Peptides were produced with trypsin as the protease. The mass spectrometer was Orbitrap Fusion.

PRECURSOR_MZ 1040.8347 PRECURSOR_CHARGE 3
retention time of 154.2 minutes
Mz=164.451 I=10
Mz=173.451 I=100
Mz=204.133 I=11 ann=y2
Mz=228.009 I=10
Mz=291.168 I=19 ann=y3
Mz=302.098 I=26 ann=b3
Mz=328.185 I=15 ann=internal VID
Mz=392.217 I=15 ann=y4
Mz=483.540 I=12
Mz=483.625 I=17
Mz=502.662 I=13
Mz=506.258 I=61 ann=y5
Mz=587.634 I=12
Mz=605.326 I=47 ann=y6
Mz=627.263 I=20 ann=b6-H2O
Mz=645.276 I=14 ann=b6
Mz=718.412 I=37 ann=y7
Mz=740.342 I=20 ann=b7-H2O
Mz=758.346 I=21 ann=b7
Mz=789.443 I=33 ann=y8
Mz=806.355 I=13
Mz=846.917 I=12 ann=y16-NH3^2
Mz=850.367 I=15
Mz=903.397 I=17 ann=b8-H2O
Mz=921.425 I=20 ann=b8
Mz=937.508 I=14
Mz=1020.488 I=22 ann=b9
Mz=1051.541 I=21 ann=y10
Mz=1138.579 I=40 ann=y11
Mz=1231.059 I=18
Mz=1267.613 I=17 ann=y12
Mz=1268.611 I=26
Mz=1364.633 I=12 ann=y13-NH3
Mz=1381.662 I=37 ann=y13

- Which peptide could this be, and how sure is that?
  1) ADDLTELYVIDYTNLNESDFALVNTSGK: near certain, 99%

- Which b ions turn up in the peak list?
  b3, b6, b7, b8 and b9.

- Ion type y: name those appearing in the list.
  y2, y3, y4, y5, y6, y7, y8, y10, y11, y12 and y13.

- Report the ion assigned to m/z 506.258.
  The identity of the m/z 506.258 peak is y5: the last 5 residues (NTSGK), charge 1+.